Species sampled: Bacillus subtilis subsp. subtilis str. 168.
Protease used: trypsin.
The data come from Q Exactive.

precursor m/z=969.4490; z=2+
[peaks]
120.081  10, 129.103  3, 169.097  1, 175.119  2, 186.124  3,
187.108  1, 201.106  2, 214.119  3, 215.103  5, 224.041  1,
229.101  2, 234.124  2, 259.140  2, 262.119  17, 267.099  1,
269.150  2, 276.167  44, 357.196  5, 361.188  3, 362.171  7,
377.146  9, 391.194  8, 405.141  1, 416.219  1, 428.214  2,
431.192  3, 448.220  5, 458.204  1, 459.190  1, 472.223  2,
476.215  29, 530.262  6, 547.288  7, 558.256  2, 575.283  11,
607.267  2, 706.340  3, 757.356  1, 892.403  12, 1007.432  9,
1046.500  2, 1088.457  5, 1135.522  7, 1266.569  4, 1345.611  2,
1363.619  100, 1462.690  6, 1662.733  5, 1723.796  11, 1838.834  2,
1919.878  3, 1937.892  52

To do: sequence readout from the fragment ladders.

In neutral form, the 2+ precursor at m/z 969.4490 has a mass of 1936.883 Da.

The y-ion series, read from the C-terminus, with a start of 19.018 (water plus a proton):
y1 175.119: +156.101 = R
y2 276.167: +101.048 = T
y3 391.194: +115.027 = D
y5 607.267: +216.073 = maybe D + T, or E + S; order not shown
y6 706.340: +99.073 = V
y? 892.403: +186.063 = maybe W, or A + D, or E + G; order not shown
y? 1007.432: +115.029 = D
y? 1135.522: +128.090 = K
y? 1266.569: +131.047 = M
y? 1363.619: +97.050 = P
y? 1462.690: +99.071 = V
y? 1723.796: +261.106 = maybe F + N; order not shown
y? 1838.834: +115.038 = D
Remaining mass between the last y ion and MH+: 99.06 = V

b series, N-terminal residue first, counted from a proton (1.007):
b2 215.103: +214.096 = maybe D + V; order not shown
b3 362.171: +147.068 = F
b4 476.215: +114.044 = N
b5 575.283: +99.068 = V
b? 1046.500: +471.217 = a stretch that the mass alone does not identify
b? 1662.733: +616.233 = a stretch that the mass alone does not identify
From the last b ion to the whole peptide (MH+ - H2O): 257.15 = maybe E + K, or R + T; order not shown

Reading, N- to C-terminus: VDFNVPMKD<gap 186.063>V<gap 216.073>DTR (unresolved stretches are given as masses).

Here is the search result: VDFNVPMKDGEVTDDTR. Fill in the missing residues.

186.063 Da is GE, whose residues add up to 186.064.
216.073 Da is TD, whose residues add up to 216.075.
Whole peptide: calculated 1936.884 Da, measured 1936.883.

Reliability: firm, 99%
Fragment ions: imm(F) 120.081, y1 175.119, NV-CO internal 186.124, a2 187.108, PM-CO internal 201.106, NV internal 214.119, b2 215.103, PM internal 229.101, FN-CO internal 234.124, y2-NH3 259.140, FN internal 262.119, y2 276.167, PMK internal 357.196, FNV internal 361.188, b3 362.171, DFN internal 377.146, y3 391.194, a4 448.220, b4-H2O 458.204, b4-NH3 459.190, PMKD internal 472.223, b4 476.215, a5 547.288, b5-NH3 558.256, b5 575.283, y5 607.267, y6 706.340, y8 892.403, y9 1007.432, b9 1046.500, y10 1135.522, y11 1266.569, y12-H2O 1345.611, y12 1363.619, y13 1462.690, b15 1662.733, y15 1723.796, y16 1838.834, precursor 1937.892